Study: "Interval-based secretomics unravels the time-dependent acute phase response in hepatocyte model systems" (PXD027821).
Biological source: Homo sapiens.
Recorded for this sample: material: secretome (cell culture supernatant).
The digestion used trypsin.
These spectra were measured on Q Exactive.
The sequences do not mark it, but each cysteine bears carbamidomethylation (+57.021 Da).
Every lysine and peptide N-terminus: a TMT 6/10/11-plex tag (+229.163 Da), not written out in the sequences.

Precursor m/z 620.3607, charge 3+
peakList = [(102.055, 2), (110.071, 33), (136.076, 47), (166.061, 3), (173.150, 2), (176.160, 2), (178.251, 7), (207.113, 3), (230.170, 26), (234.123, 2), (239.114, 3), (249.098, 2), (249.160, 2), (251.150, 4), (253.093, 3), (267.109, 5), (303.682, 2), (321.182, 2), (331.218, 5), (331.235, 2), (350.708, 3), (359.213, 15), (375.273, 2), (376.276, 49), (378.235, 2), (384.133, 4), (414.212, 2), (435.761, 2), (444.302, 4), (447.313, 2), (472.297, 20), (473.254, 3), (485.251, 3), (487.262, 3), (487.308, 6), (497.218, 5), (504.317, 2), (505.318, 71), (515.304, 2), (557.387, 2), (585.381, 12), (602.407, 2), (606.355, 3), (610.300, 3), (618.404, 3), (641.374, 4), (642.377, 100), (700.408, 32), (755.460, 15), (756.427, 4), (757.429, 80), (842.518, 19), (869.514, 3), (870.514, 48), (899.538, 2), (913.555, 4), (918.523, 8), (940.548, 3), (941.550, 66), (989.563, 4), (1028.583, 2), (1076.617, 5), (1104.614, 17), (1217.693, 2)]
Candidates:
- EILDGLAYIHEK [almost certain]
Monoisotopic mass: 1858.0606 Da | Error: -0.2 ppm | Cleavages seen: 11 of 11 | Source protein: eIF-2-alpha kinase GCN2 (EIF2AK4, Q9P2K8) | Residues: 831-842 | Organism: Homo sapiens | Neutral mass: 1858.060 Da
Peaks accounted for: 102.055 immonium E | 110.071 immonium H | 136.076 immonium Y | 230.170 cleaved tag | 239.114 int(HE-CO) | 249.098 int(HE-H2O) | 251.150 int(IH) | 267.109 int(HE) | 331.218 a1 | 359.213 b1 | 376.276 y1 | 378.235 y4^2 | 414.212 int(YIH) | 444.302 a2 | 472.297 b2 | 485.251 int(AYIH) | 487.308 y2-H2O | 505.318 y2 | 557.387 a3 | 585.381 b3 | 642.377 y3 | 700.408 b4 | 755.460 y4 | 757.429 b5 | 842.518 a6 | 870.514 b6 | 913.555 a7 | 918.523 y5 | 941.550 b7 | 989.563 y6 | 1076.617 a8 | 1104.614 b8 | 1217.693 b9